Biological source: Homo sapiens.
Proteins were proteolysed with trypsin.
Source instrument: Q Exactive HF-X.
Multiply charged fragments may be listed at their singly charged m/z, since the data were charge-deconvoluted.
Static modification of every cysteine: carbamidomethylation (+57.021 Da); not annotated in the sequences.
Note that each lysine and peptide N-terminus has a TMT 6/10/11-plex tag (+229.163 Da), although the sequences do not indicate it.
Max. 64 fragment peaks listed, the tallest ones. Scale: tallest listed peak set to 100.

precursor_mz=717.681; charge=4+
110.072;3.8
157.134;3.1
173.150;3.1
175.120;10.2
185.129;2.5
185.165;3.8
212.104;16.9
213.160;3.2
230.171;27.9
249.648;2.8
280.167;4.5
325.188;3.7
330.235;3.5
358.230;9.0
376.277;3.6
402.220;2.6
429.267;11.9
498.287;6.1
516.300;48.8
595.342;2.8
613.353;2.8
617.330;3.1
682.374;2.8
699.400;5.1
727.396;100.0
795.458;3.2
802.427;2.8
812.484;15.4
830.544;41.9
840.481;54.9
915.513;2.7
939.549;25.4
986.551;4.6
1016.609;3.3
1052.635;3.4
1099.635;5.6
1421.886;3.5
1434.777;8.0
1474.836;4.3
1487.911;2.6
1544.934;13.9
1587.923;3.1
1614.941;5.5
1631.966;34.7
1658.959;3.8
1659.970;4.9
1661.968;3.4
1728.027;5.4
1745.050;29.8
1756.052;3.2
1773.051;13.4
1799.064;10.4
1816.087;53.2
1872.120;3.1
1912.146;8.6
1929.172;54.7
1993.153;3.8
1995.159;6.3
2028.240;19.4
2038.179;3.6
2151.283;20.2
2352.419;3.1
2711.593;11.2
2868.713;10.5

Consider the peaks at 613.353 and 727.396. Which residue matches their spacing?
The residue matching the gap of 114.043 is asparagine (N), residue mass 114.043.

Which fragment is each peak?
175.120 (y1), 830.544 (y5), 1016.609 (y7), 1487.911 (y9), 1544.934 (y10), 1631.966 (y11), 1745.050 (y12), 1816.087 (y13), 1929.172 (y14), 2028.240 (y15), 2352.419 (y18), 358.230 (b1), 429.267 (b2), 516.300 (b3), 613.353 (b4), 727.396 (b5), 840.481 (b6), 939.549 (b7), 1052.635 (b8), 2038.179 (b16), 1614.941 (y11-NH3), 1728.027 (y12-NH3), 1799.064 (y13-NH3), 1912.146 (y14-NH3), 498.287 (b3-H2O), 595.342 (b4-H2O), 330.235 (a1), 699.400 (a5), 812.484 (a6), 157.134 (int. IA-CO), 185.129 (int. IA), 185.165 (int. IV-CO), 212.104 (int. PN), 213.160 (int. IV), 325.188 (int. PNI), 230.171 (tag ion)

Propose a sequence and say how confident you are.
QASPNIVIALSGNKADLANKR
Chance of being right: 0.99

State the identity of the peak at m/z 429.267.
The peak at m/z 429.267 is the ion b2, which here means the first 2 residues (QA), charge 1+.

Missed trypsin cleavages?
Missed sites: 2, after K14 and K20.

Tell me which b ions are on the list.
b1, b2, b3, b4, b5, b6, b7, b8 and b16.

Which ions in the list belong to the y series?
y1, y5, y7, y9, y10, y11, y12, y13, y14, y15 and y18.